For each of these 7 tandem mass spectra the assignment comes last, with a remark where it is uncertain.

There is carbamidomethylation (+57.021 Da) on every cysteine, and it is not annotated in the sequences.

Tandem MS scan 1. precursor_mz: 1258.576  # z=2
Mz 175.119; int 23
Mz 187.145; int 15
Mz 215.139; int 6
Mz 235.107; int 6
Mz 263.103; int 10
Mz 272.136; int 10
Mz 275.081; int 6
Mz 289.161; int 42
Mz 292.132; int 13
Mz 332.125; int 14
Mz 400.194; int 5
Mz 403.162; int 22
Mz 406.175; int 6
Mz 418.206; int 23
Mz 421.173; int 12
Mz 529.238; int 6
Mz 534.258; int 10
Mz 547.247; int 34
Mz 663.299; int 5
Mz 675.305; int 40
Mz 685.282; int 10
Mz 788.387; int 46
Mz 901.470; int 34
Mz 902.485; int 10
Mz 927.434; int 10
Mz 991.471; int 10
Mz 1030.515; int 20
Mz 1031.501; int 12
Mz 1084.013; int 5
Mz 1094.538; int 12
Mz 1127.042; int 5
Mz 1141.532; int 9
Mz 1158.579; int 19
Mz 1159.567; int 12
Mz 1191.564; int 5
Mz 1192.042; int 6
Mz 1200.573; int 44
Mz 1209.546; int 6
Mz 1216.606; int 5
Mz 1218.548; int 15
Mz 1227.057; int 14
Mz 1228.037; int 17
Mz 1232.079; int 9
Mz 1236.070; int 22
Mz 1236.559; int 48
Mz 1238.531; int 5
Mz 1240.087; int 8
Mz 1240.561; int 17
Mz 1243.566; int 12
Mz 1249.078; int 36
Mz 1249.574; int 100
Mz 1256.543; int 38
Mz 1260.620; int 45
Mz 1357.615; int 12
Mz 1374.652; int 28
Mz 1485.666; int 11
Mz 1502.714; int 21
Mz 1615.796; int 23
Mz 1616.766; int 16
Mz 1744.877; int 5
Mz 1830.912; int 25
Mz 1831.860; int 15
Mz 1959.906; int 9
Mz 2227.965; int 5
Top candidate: unknown
Precursor neutral mass: 2515.137 Da

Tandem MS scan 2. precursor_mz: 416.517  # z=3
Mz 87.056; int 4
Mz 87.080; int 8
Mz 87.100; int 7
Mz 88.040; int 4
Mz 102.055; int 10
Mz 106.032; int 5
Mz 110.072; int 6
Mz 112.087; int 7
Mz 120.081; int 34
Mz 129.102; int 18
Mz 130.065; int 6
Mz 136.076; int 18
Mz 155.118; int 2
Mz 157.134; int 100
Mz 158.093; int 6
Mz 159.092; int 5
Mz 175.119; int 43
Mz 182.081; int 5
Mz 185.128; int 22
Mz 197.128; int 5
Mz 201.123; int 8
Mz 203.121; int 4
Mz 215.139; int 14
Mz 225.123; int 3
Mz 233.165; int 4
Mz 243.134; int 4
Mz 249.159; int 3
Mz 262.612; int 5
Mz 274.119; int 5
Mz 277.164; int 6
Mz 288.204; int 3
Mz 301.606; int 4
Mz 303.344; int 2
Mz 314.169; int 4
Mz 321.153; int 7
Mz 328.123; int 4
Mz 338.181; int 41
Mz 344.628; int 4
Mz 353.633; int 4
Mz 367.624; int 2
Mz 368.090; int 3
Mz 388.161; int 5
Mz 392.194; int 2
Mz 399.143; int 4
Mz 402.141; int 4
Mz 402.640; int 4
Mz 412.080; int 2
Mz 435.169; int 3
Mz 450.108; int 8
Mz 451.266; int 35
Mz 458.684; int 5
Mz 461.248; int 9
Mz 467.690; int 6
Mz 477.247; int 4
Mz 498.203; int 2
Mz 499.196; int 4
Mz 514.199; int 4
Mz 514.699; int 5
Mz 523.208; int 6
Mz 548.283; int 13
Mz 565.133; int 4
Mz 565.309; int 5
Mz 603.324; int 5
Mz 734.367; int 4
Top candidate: no reliable match
Precursor neutral mass: 1246.529 Da

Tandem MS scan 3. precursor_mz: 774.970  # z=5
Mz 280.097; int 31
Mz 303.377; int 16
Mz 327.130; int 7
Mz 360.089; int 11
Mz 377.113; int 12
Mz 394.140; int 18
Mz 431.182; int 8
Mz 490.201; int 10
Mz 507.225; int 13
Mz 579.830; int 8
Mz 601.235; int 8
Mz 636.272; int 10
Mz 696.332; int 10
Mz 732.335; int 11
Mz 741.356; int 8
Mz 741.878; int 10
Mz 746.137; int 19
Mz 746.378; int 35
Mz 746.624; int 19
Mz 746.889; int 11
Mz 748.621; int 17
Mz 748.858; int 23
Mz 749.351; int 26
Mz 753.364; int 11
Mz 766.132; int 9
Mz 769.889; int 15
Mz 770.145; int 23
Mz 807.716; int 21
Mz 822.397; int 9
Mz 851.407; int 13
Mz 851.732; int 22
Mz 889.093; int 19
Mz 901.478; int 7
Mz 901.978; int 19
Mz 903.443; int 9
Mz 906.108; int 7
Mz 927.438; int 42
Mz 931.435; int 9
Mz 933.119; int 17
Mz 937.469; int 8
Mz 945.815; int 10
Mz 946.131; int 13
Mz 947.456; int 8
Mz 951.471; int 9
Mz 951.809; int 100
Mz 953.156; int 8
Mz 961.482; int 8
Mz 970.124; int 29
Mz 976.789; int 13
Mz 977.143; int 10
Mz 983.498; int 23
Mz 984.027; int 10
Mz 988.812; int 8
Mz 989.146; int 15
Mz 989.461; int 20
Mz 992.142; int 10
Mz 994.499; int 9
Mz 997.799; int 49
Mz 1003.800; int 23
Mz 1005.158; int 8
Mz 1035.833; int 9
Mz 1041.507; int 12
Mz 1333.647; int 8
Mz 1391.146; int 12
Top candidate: SIDDLEEKVAHAKEENLSMHQM(ox)LDQTLLELNNM(ox)
Estimated probability: 50%
Other contenders: SIDDLEEKVAHAKEENLSM(ox)HQMLDQTLLELNNM(ox), probability 40%
The fragments leave the site open.
Precursor neutral mass: 3869.814 Da
Interpreted peaks (first sequence):
Mz 280.097; int 31; annotation y2
Mz 303.377; int 16; annotation n/a
Mz 327.130; int 7; annotation n/a
Mz 360.089; int 11; annotation n/a
Mz 377.113; int 12; annotation y3-17
Mz 394.140; int 18; annotation y3
Mz 431.182; int 8; annotation b4
Mz 490.201; int 10; annotation y4-17
Mz 507.225; int 13; annotation y4
Mz 579.830; int 8; annotation n/a
Mz 601.235; int 8; annotation n/a
Mz 636.272; int 10; annotation y5
Mz 696.332; int 10; annotation n/a
Mz 732.335; int 11; annotation n/a
Mz 741.356; int 8; annotation n/a
Mz 741.878; int 10; annotation n/a
Mz 746.137; int 19; annotation n/a
Mz 746.378; int 35; annotation n/a
Mz 746.624; int 19; annotation n/a
Mz 746.889; int 11; annotation n/a
Mz 748.621; int 17; annotation n/a
Mz 748.858; int 23; annotation n/a
Mz 749.351; int 26; annotation y6
Mz 753.364; int 11; annotation n/a
Mz 766.132; int 9; annotation n/a
Mz 769.889; int 15; annotation n/a
Mz 770.145; int 23; annotation n/a
Mz 807.716; int 21; annotation n/a
Mz 822.397; int 9; annotation n/a
Mz 851.407; int 13; annotation b22^3+
Mz 851.732; int 22; annotation n/a
Mz 889.093; int 19; annotation b23^3+
Mz 901.478; int 7; annotation n/a
Mz 901.978; int 19; annotation n/a
Mz 903.443; int 9; annotation n/a
Mz 906.108; int 7; annotation n/a
Mz 927.438; int 42; annotation b24^3+
Mz 931.435; int 9; annotation n/a
Mz 933.119; int 17; annotation n/a
Mz 937.469; int 8; annotation n/a
Mz 945.815; int 10; annotation n/a
Mz 946.131; int 13; annotation n/a
Mz 947.456; int 8; annotation n/a
Mz 951.471; int 9; annotation n/a
Mz 951.809; int 100; annotation n/a
Mz 953.156; int 8; annotation n/a
Mz 961.482; int 8; annotation b17^2+
Mz 970.124; int 29; annotation b25^3+
Mz 976.789; int 13; annotation n/a
Mz 977.143; int 10; annotation n/a
Mz 983.498; int 23; annotation n/a
Mz 984.027; int 10; annotation n/a
Mz 988.812; int 8; annotation n/a
Mz 989.146; int 15; annotation n/a
Mz 989.461; int 20; annotation n/a
Mz 992.142; int 10; annotation n/a
Mz 994.499; int 9; annotation n/a
Mz 997.799; int 49; annotation n/a
Mz 1003.800; int 23; annotation b26^3+
Mz 1005.158; int 8; annotation n/a
Mz 1035.833; int 9; annotation n/a
Mz 1041.507; int 12; annotation b27^3+
Mz 1333.647; int 8; annotation n/a
Mz 1391.146; int 12; annotation n/a

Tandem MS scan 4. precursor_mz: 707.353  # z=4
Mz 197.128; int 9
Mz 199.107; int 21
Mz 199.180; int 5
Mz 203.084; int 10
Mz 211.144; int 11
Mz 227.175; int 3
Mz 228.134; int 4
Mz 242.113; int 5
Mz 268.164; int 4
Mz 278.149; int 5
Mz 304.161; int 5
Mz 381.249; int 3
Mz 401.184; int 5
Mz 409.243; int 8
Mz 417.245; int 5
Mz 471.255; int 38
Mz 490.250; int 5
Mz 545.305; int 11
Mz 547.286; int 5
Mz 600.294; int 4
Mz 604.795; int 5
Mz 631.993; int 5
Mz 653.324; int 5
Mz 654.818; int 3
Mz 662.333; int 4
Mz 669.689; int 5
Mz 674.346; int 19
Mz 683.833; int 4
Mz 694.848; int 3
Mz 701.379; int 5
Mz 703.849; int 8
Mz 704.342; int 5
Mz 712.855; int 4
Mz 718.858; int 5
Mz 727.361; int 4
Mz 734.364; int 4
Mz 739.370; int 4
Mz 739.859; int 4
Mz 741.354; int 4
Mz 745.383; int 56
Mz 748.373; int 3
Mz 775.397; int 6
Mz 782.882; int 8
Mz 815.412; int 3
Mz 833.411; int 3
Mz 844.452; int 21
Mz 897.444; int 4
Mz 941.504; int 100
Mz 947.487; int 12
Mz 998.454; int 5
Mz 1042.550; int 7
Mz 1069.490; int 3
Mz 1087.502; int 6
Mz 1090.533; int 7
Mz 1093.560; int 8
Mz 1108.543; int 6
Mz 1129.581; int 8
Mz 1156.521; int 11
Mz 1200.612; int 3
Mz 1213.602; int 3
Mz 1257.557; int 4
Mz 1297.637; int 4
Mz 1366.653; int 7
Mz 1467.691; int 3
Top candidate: MAPTPIPTRSPSDSSTASTPVAEQIER
Estimated probability: 99%
Precursor neutral mass: 2825.383 Da
Interpreted peaks:
Mz 197.128; int 9; annotation int(PV)
Mz 199.107; int 21; annotation int(PT)
Mz 199.180; int 5; annotation n/a
Mz 203.084; int 10; annotation b2
Mz 211.144; int 11; annotation int(PI)
Mz 227.175; int 3; annotation n/a
Mz 228.134; int 4; annotation n/a
Mz 242.113; int 5; annotation n/a
Mz 268.164; int 4; annotation int(PVA)
Mz 278.149; int 5; annotation n/a
Mz 304.161; int 5; annotation y2
Mz 381.249; int 3; annotation n/a
Mz 401.184; int 5; annotation b4
Mz 409.243; int 8; annotation int(PTPI)
Mz 417.245; int 5; annotation y3
Mz 471.255; int 38; annotation y8^2+
Mz 490.250; int 5; annotation n/a
Mz 545.305; int 11; annotation y4
Mz 547.286; int 5; annotation n/a
Mz 600.294; int 4; annotation n/a
Mz 604.795; int 5; annotation n/a
Mz 631.993; int 5; annotation n/a
Mz 653.324; int 5; annotation n/a
Mz 654.818; int 3; annotation n/a
Mz 662.333; int 4; annotation n/a
Mz 669.689; int 5; annotation n/a
Mz 674.346; int 19; annotation y5
Mz 683.833; int 4; annotation n/a
Mz 694.848; int 3; annotation y13^2+
Mz 701.379; int 5; annotation n/a
Mz 703.849; int 8; annotation n/a
Mz 704.342; int 5; annotation n/a
Mz 712.855; int 4; annotation n/a
Mz 718.858; int 5; annotation n/a
Mz 727.361; int 4; annotation n/a
Mz 734.364; int 4; annotation n/a
Mz 739.370; int 4; annotation y21^3+
Mz 739.859; int 4; annotation n/a
Mz 741.354; int 4; annotation n/a
Mz 745.383; int 56; annotation y6
Mz 748.373; int 3; annotation n/a
Mz 775.397; int 6; annotation n/a
Mz 782.882; int 8; annotation n/a
Mz 815.412; int 3; annotation n/a
Mz 833.411; int 3; annotation n/a
Mz 844.452; int 21; annotation y7
Mz 897.444; int 4; annotation n/a
Mz 941.504; int 100; annotation y8
Mz 947.487; int 12; annotation n/a
Mz 998.454; int 5; annotation n/a
Mz 1042.550; int 7; annotation y9
Mz 1069.490; int 3; annotation n/a
Mz 1087.502; int 6; annotation n/a
Mz 1090.533; int 7; annotation n/a
Mz 1093.560; int 8; annotation n/a
Mz 1108.543; int 6; annotation y21^2+
Mz 1129.581; int 8; annotation y10
Mz 1156.521; int 11; annotation n/a
Mz 1200.612; int 3; annotation y11
Mz 1213.602; int 3; annotation y23^2+
Mz 1257.557; int 4; annotation n/a
Mz 1297.637; int 4; annotation n/a
Mz 1366.653; int 7; annotation n/a
Mz 1467.691; int 3; annotation n/a

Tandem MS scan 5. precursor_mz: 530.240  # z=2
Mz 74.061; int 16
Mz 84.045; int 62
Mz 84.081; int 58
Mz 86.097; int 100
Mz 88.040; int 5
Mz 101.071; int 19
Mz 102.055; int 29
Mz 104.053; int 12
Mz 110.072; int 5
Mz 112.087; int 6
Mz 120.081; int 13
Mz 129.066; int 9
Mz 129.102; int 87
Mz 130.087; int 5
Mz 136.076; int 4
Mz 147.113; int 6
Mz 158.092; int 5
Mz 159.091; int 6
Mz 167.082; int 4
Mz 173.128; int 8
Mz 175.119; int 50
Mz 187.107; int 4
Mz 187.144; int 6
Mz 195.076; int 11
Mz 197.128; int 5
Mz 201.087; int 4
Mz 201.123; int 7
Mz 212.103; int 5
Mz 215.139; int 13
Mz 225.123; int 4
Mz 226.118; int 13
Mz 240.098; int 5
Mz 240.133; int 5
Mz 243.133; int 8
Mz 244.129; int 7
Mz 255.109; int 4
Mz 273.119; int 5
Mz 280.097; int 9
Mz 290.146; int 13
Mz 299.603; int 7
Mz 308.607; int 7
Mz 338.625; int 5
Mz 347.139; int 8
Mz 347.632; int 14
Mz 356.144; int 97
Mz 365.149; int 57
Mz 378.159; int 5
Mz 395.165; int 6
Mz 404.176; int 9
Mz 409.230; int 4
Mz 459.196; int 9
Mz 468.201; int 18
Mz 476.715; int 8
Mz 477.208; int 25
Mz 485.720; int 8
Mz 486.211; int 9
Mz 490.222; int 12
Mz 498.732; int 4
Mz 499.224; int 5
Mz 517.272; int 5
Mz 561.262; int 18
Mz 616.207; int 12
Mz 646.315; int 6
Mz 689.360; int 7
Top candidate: not identified
Precursor neutral mass: 1058.465 Da

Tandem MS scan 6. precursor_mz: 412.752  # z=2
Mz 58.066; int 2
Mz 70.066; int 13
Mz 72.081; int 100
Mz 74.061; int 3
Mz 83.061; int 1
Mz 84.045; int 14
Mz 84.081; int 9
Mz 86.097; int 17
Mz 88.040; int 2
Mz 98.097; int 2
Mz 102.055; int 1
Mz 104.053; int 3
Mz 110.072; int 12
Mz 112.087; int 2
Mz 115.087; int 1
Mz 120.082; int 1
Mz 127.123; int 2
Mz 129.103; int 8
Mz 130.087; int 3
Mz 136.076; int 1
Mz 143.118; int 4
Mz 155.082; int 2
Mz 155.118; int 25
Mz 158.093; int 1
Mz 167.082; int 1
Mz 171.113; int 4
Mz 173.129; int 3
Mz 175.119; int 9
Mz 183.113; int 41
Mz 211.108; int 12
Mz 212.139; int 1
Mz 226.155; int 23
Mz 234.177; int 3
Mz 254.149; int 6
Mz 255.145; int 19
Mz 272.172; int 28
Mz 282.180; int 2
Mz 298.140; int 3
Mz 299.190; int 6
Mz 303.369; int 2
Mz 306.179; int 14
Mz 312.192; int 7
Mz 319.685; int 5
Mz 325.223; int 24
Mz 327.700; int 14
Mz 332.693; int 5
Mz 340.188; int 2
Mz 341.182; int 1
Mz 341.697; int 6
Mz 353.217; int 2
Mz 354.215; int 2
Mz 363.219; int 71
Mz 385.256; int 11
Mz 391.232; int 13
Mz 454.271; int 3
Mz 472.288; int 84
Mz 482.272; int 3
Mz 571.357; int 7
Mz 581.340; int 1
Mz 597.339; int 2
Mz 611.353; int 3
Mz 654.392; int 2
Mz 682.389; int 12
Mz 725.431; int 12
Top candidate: not identified
Precursor neutral mass: 823.489 Da

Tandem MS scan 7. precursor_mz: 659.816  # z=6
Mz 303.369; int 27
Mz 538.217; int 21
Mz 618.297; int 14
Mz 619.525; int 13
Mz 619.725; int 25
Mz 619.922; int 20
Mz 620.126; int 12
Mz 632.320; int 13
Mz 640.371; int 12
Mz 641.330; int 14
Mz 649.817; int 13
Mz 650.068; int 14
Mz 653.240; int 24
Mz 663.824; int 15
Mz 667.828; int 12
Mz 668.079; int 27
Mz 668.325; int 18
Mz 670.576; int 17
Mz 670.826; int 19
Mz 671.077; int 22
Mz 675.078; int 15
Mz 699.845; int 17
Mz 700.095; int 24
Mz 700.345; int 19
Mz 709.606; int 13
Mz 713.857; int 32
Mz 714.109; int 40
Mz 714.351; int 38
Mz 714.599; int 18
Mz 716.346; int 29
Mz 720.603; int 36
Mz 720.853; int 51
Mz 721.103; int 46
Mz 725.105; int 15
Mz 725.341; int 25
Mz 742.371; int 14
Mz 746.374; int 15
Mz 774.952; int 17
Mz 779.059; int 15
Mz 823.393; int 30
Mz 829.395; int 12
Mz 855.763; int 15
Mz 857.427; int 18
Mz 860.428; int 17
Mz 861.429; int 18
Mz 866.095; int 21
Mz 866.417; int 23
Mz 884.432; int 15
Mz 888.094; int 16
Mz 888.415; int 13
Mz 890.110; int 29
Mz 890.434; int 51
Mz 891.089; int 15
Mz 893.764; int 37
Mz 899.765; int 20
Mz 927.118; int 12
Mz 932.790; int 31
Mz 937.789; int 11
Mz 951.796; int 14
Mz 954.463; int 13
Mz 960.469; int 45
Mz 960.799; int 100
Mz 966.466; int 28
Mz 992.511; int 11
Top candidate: no reliable match
Precursor neutral mass: 3952.852 Da

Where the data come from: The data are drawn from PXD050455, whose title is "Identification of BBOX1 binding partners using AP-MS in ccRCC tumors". The material is from Homo sapiens. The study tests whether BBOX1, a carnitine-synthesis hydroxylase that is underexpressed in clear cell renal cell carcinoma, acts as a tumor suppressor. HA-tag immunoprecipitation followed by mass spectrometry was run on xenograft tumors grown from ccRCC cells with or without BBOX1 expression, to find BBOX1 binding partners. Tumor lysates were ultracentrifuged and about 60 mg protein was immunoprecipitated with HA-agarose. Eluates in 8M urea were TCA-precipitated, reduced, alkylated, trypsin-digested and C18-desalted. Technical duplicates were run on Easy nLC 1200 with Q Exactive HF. Conditions of this sample: material: cell-derived xenograft tumor; extract: HA-agarose immunoprecipitate, tryptic digest. Protease for the digest: trypsin. These are HCD spectra acquired on Q Exactive HF.